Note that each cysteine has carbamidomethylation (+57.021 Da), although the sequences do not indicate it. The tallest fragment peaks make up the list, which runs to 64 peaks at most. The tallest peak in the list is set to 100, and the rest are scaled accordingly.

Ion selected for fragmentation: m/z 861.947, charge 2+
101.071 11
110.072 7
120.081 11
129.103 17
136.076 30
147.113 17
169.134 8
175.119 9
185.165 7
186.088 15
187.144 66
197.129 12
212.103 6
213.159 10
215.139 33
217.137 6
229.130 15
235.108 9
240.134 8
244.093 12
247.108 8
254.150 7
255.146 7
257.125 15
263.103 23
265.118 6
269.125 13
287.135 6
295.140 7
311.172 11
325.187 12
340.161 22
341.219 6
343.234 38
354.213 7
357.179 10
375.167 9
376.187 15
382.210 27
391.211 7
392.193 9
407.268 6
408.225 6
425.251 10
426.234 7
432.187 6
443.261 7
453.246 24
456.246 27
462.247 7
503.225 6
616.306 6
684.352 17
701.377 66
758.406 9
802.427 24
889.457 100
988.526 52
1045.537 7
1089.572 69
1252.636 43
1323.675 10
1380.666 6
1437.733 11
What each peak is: 391.21 (y3 +AMR(+14.02)) | 462.25 (y4 +A) | 701.38 (y7 +PAA) | 802.43 (y8 +T) | 889.46 (y9 +S) | 988.53 (y10 +V) | 1089.57 (y11 +T) | 1252.64 (y12 +Y) | 1323.68 (y13 +A) | 215.14 (b2 +TL) | 684.35 (y7-NH3) | 197.13 (b2-H2O) | 325.19 (b4-H2O) | 382.21 (b5-H2O) | 453.25 (b6-H2O) | 616.31 (b7-H2O) | 187.14 (a2) | 186.09 (internal AGG) | 235.11 (internal AY) | 240.13 (internal PAA) | 247.11 (internal YT-H2O) | 257.13 (internal AGGA) | 265.12 (internal YT) | 311.17 (internal PAAA) | 357.18 (internal STPA) | 136.08 (immonium Y)
Match: TLAGGAYTVSTPAAAAMR(+14.02) (confidence 40%)

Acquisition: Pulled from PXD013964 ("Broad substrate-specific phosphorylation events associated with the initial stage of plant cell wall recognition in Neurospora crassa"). The origin of the sample is Neurospora crassa. The peptides come from proteins digested with trypsin. Which instrument? Q Exactive.